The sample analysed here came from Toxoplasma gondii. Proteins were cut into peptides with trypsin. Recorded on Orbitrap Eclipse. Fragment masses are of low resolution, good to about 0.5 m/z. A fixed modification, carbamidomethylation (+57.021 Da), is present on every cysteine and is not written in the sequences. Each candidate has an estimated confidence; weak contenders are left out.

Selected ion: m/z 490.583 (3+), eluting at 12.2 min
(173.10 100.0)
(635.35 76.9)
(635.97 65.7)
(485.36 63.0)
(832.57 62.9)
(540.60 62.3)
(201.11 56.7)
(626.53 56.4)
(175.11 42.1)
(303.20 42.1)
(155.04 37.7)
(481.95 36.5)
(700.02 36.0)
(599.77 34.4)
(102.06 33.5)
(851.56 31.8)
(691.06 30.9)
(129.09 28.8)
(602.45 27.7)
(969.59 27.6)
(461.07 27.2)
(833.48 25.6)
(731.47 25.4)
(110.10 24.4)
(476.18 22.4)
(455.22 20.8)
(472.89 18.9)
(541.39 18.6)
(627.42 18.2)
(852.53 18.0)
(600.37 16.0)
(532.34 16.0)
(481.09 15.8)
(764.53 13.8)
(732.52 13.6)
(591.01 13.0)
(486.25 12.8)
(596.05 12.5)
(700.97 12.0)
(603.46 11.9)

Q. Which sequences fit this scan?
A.
1) AEATQHTEGLEKR [very high, 99%]

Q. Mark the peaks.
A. 110.10: imm. H | 173.10: a2 | 175.11: y1 | 201.11: b2 | 303.20: y2 | 485.36: y8^2+ | 591.01: y10-H2O^2+ | 599.77: y10^2+ | 602.45: y5 | 603.46: y5 iso1 | 635.35: y11^2+ | 700.02: y12^2+ | 731.47: y6 | 732.52: y6 iso1 | 832.57: y7 | 833.48: y7 iso1 | 969.59: y8

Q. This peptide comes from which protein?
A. Uncharacterized protein (TGME49_239300, S8GG84), residues 734 to 746.

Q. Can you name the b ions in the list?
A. b2.